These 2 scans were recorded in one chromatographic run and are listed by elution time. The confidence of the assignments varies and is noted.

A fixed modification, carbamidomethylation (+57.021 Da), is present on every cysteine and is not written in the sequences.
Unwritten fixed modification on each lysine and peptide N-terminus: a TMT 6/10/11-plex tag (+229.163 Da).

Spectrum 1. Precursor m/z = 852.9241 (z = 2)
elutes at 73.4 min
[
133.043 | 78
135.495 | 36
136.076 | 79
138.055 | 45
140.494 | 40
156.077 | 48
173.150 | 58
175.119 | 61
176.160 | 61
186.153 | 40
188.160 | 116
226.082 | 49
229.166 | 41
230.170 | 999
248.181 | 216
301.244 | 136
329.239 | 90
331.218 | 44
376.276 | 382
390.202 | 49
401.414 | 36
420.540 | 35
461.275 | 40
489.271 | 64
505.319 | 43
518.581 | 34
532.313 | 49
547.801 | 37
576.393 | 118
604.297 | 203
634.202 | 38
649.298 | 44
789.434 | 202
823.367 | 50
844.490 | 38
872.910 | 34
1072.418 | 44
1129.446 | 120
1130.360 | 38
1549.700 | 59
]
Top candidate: VCDSCYDSIK (confidence 60%) / anything else (confidence 40%)
Identified fragments: Imm-C(cam) 133.043, Imm-Y 136.076, tag ion 230.170, a1 301.244, b1 329.239, y1 376.276, a2 461.275, b2 489.271, y3 576.393, b3 604.297, b7 1129.446

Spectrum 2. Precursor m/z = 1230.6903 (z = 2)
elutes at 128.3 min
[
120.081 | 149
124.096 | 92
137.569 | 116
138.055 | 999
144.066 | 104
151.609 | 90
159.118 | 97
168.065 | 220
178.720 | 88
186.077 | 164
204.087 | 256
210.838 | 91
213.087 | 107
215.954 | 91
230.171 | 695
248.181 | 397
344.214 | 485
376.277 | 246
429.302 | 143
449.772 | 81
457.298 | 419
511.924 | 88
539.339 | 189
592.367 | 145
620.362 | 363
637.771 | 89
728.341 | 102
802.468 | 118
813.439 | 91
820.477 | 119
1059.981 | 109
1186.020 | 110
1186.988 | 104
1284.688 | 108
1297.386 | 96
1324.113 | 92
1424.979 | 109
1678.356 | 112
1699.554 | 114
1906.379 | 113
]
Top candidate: NLYVTFPIPDLQQYYK (confidence 75%) / anything else (confidence 25%)
Identified fragments: Imm-F 120.081, tag ion 230.171, b1 344.214, y1 376.277, a2 429.302, b2 457.298, y2 539.339, a3 592.367, b3 620.362, b5-H2O 802.468, y4-NH3 813.439, b5 820.477

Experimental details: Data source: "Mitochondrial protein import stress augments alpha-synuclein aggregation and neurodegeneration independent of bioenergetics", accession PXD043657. Source species: Mus musculus. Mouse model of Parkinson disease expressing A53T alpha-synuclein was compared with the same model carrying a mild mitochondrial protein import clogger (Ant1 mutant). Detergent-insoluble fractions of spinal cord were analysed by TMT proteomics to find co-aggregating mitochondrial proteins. Sample details: material: spinal cord, Triton X-100 insoluble fraction; extract: 0.5% Triton X-100 insoluble fraction. The protease here was trypsin. Instrument = Orbitrap Fusion Lumos.